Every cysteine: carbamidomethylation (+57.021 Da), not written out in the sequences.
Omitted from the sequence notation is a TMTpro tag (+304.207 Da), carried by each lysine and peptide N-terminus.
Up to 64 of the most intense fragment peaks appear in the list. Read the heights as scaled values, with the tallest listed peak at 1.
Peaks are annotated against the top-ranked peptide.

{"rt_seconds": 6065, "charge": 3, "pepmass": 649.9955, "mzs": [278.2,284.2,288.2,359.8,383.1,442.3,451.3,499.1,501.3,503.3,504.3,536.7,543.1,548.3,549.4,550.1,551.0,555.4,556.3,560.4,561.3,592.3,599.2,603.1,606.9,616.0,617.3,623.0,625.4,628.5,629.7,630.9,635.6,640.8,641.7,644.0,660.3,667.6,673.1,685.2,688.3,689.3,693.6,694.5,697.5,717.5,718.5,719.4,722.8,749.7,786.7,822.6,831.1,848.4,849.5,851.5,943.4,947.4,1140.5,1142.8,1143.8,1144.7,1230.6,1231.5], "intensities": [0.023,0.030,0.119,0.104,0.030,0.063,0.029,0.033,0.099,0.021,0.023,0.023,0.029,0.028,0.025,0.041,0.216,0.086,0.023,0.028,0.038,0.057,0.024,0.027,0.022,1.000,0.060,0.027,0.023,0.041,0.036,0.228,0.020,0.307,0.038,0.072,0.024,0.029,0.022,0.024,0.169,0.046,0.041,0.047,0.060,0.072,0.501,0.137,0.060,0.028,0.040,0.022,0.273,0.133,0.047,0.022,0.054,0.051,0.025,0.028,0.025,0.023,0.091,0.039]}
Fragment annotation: y2 (288.2) | y6 (688.3) | y7 (848.4) | y8 (947.4) | y11 (1230.6) | y11++ (616.0) | y12++ (697.5) | b1 (442.3) | b2 (555.4) | b2++ (278.2) | b3 (718.5) | b3++ (359.8) | b6++ (501.3) | b7++ (551.0) | b8++ (630.9) | b12++ (831.1) | b2 M+1 (556.3) | y6 M+1 (689.3) | b3 M+1 (719.4) | y7 M+1 (849.5) | y11 M+1 (1231.5)
Peptide call: HLYPGEVCPGMDIR (prob. 0.99)
Modified residues: only the fixed ones
Calculated mass: 1946.9667 Da
Error: -1.1 ppm
Intensity explained: 67%
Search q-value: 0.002
Protein: Insulin receptor (INSR, P06213)
Species: Homo sapiens
Measured neutral mass: 1946.965 Da
Residues whose order the peaks leave open: P4-E6, P9-D12, I13-R14

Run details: Sample from Homo sapiens. Recorded for this sample: strain: HEK293A; material: cells; extract: streptavidin pulldown of biotinylated proteins; multiplexed conditions: Galphaq(Q209L)-TurboID, Galphaq(wild type)-TurboID, TurboID-CaaX control. Enzyme used for proteolysis: trypsin. Instrument: Orbitrap Fusion; fragmentation: CID. Fragment m/z values are accurate only to about 0.5.